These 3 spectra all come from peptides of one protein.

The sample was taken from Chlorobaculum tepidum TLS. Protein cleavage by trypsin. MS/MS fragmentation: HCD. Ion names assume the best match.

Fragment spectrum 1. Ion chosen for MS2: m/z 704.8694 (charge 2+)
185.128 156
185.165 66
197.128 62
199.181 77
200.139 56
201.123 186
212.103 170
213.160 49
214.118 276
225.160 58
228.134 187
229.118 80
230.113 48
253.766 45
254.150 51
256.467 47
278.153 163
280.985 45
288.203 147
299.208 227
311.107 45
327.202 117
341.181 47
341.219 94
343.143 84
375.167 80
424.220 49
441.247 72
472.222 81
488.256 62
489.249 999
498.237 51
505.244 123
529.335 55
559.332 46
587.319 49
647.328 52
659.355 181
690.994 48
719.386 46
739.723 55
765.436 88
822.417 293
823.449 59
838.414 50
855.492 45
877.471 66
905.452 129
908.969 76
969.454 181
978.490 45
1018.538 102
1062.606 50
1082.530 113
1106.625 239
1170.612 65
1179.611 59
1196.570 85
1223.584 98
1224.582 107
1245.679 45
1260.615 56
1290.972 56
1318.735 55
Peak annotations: {"278.153": "y2", "489.249": "y4", "659.355": "y6", "822.417": "y7", "969.454": "y8", "1082.530": "y9", "214.118": "b3", "327.202": "b4", "587.319": "b6", "375.167": "y3-NH3", "472.222": "y4-NH3", "905.452": "y8-CH4SO", "1018.538": "y9-CH4SO", "299.208": "a4", "228.134": "GGL internal", "341.219": "GGLL internal", "343.143": "PNM internal"}
Candidate sequences:
* VGGLLM(ox)YGIPNMK	99%

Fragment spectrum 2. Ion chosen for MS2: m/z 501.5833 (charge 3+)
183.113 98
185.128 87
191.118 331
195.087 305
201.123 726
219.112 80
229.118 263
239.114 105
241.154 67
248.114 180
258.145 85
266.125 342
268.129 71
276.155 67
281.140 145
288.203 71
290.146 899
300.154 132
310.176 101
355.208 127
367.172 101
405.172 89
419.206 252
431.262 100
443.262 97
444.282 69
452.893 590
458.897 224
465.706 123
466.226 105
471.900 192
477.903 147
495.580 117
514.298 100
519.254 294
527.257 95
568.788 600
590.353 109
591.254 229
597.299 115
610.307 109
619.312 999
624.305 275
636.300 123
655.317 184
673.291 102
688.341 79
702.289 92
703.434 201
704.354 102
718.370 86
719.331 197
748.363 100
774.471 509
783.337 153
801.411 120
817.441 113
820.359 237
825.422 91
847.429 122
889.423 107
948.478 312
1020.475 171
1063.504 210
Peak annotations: {"290.146": "y2", "405.172": "y3", "281.140": "y4^2", "519.254": "y8^2", "568.788": "y9^2", "619.312": "y10^2", "458.897": "y11^3", "477.903": "y12^3", "266.125": "b3", "367.172": "b4", "673.291": "y5-NH3", "820.359": "y6-NH3", "1020.475": "y8-NH3", "610.307": "y10-H2O^2", "248.114": "b3-H2O", "495.580": "parent-H2O^3"}
Candidate sequences:
* AGHTVTVFERDDR	99%

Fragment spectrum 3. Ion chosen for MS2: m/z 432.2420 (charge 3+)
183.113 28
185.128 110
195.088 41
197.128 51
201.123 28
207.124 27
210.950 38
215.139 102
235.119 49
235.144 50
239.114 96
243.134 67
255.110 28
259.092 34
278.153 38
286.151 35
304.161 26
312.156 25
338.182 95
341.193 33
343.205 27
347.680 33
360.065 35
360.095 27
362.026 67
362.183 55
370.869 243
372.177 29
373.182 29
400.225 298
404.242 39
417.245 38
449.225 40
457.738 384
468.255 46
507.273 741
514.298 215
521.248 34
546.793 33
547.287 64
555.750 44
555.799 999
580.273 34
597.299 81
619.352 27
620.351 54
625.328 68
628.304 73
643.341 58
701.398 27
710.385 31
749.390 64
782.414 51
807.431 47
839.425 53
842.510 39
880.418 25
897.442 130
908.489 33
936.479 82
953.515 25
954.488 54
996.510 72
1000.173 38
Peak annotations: {"304.161": "y2", "417.245": "y3", "514.298": "y4", "643.341": "y5", "400.225": "y6^2", "457.738": "y7^2", "507.273": "y8^2", "555.799": "y9^2", "370.869": "y9^3", "185.128": "b2", "286.151": "y2-H2O", "625.328": "y5-H2O", "782.414": "y6-NH3", "897.442": "y7-NH3", "449.225": "y7-NH3^2", "996.510": "y8-NH3", "546.793": "y9-H2O^2", "547.287": "y9-NH3^2", "197.128": "PV internal", "215.139": "LE-CO internal", "243.134": "LE internal", "312.156": "PVD internal", "468.255": "PVDR internal", "597.299": "PVDRE internal"}
Candidate sequences:
* ALPVDREPLER	99%

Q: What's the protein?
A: Glutamate synthase, small subunit (gltD-2, Q8KFC5).

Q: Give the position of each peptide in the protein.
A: ALPVDREPLER (13-23), AGHTVTVFERDDR (174-186), VGGLLMYGIPNMK (187-199).

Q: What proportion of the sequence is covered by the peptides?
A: The peptides include 37 of the 490 residues of the protein (8%).